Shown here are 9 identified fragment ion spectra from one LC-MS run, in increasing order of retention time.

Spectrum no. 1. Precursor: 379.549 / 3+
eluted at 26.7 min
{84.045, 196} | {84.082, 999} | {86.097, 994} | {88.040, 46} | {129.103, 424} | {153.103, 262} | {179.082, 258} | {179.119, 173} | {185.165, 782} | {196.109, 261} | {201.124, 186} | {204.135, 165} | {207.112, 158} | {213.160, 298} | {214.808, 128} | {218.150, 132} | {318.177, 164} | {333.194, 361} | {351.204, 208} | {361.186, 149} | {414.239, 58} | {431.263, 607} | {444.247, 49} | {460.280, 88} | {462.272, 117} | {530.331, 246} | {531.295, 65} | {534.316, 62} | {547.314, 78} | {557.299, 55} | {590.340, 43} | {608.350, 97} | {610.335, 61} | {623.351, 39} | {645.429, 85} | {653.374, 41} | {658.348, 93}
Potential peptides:
1. KAYVQSIEAK: 90%
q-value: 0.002 | Organism: Plasmodium falciparum | Order taken from the database: K1-V4, I7-E8, A9-K10
Annotation: imm. E-H2O (84.045), imm. K-NH3 (84.082), imm. L/I (86.097), y1-H2O (129.103), y2-NH3 (201.124), y2 (218.150), y4 (460.280), b4 (462.272), y5 (547.314), b5 (590.340), y6-NH3 (658.348)

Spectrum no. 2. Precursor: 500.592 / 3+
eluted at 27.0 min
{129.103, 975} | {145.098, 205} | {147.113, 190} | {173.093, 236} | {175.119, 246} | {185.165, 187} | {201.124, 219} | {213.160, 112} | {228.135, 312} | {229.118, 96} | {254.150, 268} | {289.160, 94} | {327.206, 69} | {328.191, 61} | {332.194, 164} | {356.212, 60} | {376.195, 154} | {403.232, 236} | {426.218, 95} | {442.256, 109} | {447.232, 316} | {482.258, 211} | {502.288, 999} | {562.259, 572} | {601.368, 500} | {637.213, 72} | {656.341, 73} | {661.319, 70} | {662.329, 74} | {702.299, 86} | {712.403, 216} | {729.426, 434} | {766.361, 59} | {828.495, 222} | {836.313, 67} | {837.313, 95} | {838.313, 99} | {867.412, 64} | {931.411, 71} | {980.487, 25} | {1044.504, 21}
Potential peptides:
1. KVDILTQEM[Oxidation]HNR: 90%
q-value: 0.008 | Organism: Plasmodium falciparum | Order taken from the database: K1-I4, T6-Q7, E8-M9
Annotation: y1 (175.119), y2 (289.160), y3 (426.218), y5 (702.299), y6-CH4SO (766.361), y7-CH4SO (867.412), y7 (931.411), y8-CH4SO (980.487), y8 (1044.504)

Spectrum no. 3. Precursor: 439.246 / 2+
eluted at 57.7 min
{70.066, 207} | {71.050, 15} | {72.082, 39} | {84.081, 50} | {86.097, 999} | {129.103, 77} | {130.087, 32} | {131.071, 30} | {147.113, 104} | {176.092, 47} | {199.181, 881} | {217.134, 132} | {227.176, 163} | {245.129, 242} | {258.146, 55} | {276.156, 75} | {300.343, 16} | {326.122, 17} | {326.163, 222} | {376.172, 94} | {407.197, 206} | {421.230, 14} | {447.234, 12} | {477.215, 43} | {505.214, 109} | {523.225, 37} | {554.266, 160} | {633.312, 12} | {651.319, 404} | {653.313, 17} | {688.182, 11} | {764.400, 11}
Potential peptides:
1. LLPFMEK: 99%
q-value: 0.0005 | Organism: Plasmodium falciparum | Order taken from the database: none
Annotation: imm. P (70.066), imm. K-NH3 (84.081), imm. L/I (86.097), y1-H2O (129.103), y1-NH3 (130.087), y1 (147.113), a2 (199.181), PF-CO internal (217.134), b2 (227.176), PF internal (245.129), y2-H2O (258.146), y2 (276.156), y5²⁺ (326.163), PFM internal (376.172), y3 (407.197), PFME internal (505.214), y4 (554.266), y5-H2O (633.312), y5 (651.319), y6 (764.400)

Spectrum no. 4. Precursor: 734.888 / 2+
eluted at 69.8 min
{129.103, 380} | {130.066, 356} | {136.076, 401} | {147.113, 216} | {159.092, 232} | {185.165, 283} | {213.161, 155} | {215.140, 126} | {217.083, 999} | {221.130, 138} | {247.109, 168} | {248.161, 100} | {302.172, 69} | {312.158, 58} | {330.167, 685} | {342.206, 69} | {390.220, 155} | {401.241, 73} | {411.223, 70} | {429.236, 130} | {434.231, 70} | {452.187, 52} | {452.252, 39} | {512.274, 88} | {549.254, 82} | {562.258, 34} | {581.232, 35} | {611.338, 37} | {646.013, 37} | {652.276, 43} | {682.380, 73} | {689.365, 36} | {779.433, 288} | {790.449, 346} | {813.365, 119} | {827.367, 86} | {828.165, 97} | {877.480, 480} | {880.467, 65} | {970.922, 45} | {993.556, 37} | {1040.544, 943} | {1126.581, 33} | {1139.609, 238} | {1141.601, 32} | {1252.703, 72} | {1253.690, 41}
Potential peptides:
1. SELVYSPYLLER: 90%
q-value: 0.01 | Organism: Plasmodium falciparum | Order taken from the database: S1-E2, P7-R12
Annotation: imm. Y (136.076), LV-CO internal (185.165), LV internal (213.161), b2 (217.083), a3 (302.172), b3-H2O (312.158), b3 (330.167), ELV internal (342.206), a4 (401.241), b4-H2O (411.223), b4 (429.236), y6 (790.449), y7 (877.480), y8 (1040.544), y9 (1139.609), y10 (1252.703)

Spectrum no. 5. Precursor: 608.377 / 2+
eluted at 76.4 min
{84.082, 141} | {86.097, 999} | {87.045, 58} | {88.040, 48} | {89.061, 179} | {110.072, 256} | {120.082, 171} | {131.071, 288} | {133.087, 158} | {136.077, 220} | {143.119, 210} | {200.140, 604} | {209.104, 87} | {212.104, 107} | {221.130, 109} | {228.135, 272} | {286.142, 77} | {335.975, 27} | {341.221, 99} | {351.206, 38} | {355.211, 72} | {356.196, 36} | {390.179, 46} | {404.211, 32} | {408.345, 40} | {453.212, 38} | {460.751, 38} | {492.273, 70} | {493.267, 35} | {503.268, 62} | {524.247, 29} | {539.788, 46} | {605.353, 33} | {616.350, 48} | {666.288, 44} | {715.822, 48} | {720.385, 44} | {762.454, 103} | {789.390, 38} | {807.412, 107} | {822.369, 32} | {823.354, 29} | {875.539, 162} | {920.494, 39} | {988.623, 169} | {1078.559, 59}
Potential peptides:
1. NIIIFNQILK: 90%
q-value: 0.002 | Organism: Plasmodium falciparum | Order taken from the database: N1-I2, F5-K10
Annotation: imm. K-NH3 (84.082), imm. L/I (86.097), imm. F (120.082), a2 (200.140), b2 (228.135), b3 (341.221), NQI internal (356.196), FNQ internal (390.179), y6 (762.454), y7 (875.539), y8 (988.623)

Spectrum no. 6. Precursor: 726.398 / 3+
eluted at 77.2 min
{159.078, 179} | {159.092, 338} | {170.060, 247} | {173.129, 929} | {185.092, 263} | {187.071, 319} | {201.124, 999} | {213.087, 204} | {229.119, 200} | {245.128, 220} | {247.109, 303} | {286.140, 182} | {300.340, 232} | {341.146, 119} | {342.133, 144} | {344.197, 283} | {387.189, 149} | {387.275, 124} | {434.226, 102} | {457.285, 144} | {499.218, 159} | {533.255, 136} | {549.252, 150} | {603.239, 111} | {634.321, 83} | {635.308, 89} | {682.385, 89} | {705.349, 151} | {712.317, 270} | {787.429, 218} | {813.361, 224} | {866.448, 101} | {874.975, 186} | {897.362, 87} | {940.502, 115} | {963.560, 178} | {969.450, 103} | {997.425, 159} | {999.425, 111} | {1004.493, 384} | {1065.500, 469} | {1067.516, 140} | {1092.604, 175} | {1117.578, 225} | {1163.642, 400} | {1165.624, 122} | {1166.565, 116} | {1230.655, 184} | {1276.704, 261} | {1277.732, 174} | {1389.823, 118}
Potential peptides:
1. SLVESGNTLIAEGYLKDVIR: 90%
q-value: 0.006 | Organism: Plasmodium falciparum | Order taken from the database: S1-L2, V3-E4, S5-T8, G13-D17, V18-R20
Annotation: a2 (173.129), b2 (201.124), y3 (387.275), y16²⁺ (874.975), y8 (963.560), y9 (1092.604), y10 (1163.642), y11 (1276.704), y12 (1389.823)

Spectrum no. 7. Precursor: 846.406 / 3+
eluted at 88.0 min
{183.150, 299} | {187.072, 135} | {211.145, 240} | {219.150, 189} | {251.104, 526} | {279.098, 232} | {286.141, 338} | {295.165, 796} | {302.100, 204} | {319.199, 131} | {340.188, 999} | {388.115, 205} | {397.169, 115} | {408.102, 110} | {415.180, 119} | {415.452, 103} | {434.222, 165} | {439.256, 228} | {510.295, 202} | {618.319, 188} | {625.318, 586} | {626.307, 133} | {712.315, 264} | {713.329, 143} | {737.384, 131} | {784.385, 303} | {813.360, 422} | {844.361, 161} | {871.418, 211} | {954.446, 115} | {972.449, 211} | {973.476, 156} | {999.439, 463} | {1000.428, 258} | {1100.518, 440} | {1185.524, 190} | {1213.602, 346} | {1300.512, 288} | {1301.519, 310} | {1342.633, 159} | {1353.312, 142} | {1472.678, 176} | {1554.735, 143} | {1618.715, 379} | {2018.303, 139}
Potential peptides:
1. KIESYYSTQIEEM[Oxidation]PLEVADYL: 90%
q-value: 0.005 | Organism: Plasmodium falciparum | Order taken from the database: K1-Y6, E12-M13, P14-D19, Y20-L21
Annotation: y2 (295.165), EVAD internal (415.180), PLEVAD internal (625.318), b6 (784.385), b7 (871.418), b8-H2O (954.446), b8 (972.449), b9 (1100.518), b10 (1213.602), b11 (1342.633), b13 (1618.715)

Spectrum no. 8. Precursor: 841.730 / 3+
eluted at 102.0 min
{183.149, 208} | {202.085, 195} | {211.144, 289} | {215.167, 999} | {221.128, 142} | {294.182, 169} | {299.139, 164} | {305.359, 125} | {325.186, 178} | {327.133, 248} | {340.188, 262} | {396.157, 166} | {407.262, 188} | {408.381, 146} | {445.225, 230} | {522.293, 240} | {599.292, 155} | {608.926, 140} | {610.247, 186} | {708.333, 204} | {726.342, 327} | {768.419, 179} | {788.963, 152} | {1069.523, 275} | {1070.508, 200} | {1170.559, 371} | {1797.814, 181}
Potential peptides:
1. YYSVNVPLNDGMTDDAFVDLFK: 90%
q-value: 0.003 | Organism: Plasmodium falciparum | Order taken from the database: S3-V6, P7-M12, D14-A16, F17-V18, F21-K22
Annotation: PL-CO internal (183.149), PL internal (211.144), y2 (294.182), a2 (299.139), PLN internal (325.186), b2 (327.133), b3-H2O (396.157), y3 (407.262), y4 (522.293), b5-NH3 (610.247), b6-H2O (708.333), b6 (726.342), y6 (768.419), y9 (1069.523), y10 (1170.559), y16 (1797.814)

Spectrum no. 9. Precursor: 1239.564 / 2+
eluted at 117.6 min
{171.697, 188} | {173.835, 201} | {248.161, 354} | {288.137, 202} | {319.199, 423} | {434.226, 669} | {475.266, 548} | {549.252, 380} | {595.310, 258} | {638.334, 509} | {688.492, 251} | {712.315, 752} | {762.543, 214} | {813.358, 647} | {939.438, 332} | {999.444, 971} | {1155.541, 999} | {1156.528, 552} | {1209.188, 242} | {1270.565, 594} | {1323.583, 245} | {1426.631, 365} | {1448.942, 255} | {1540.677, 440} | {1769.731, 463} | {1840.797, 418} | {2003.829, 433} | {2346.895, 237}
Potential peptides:
1. AFKQYANDNGVDGVWTYDDATK: 99%
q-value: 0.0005 | Organism: Streptococcus sp. | Order taken from the database: A1-Q4, N7-D8, G10-V11, G13-V14, T21-K22
Annotation: y2 (248.161), WT internal (288.137), y3 (319.199), y4 (434.226), b4 (475.266), y5 (549.252), b5 (638.334), y6 (712.315), y7 (813.358), y8 (999.444), y10 (1155.541), y11 (1270.565), b12 (1323.583), y13 (1426.631), y14 (1540.677), y16 (1769.731), y17 (1840.797), y18 (2003.829)

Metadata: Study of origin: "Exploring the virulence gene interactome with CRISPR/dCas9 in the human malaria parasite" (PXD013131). The sample originates from Plasmodium falciparum 3D7. Recorded for this sample: strain: 3D7. Digestion of the proteins employed trypsin. Recorded with HCD fragmentation (instrument: Q Exactive HF-X).